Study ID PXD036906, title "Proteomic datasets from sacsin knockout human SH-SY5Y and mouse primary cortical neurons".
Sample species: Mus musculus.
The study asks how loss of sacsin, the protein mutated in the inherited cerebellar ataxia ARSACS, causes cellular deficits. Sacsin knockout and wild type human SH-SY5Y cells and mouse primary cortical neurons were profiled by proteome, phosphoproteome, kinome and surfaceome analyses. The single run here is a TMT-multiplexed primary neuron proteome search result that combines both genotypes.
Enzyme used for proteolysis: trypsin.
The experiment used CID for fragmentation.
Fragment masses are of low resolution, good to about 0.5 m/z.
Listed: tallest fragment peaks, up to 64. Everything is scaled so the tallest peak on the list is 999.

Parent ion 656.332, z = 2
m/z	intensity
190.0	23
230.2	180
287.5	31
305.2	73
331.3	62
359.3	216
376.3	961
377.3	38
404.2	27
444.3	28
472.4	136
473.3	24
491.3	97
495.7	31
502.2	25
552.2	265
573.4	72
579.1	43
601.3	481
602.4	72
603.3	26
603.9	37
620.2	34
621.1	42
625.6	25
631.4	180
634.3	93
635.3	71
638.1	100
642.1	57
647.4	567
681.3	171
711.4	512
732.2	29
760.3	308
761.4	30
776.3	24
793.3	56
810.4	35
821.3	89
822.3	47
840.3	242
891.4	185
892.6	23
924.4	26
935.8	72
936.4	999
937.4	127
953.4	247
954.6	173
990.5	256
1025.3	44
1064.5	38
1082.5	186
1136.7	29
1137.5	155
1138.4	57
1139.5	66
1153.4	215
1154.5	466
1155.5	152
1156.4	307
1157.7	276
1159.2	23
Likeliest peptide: [TMT6plex]-GTNEEMVFR - confident, 99%
Chemical formula: C53[13C]4H91N14[15N]O18S | Bonds covered: 7 of 8 | Protein match: EGF-like repeat and discoidin I-like domain-containing protein 3 (Edil3, O35474) | Location: 264-272 | Taxon: Mus musculus | Neutral mass: 1310.649 Da
Ions assigned: y2-NH3 = 305.2 | y3-NH3 = 404.2 | b3 = 502.2 | y4 = 552.2 | b4 = 631.4 | precursor-H2O(2+) = 647.4 | y5 = 681.3 | b5 = 760.3 | b5 isotope = 761.4 | y6-NH3 = 793.3 | y6 = 810.4 | b6 = 891.4 | y7 = 924.4 | b7 = 990.5 | b8 = 1137.5 | b8 isotope = 1138.4